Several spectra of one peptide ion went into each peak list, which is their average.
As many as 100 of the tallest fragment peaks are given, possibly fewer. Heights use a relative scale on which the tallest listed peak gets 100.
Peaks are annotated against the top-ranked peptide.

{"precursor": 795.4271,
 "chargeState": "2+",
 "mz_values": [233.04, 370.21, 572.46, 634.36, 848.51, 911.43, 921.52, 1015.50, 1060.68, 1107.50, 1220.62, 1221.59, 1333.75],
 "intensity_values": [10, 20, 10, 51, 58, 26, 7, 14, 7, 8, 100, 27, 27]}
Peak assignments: [(370.21, "b(4)"), (572.46, "b(6)"), (634.36, "y(5)"), (848.51, "y(7)"), (1220.62, "y(11)"), (1221.59, "y(11) 13C"), (1333.75, "y(12)")]
Proposed sequence: NAALAMGLTLPQAYR
Confidence: strong, 90%

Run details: Material from Escherichia coli was analysed. Fragmentation mode: HCD. Fragment tolerance: 0.5 m/z.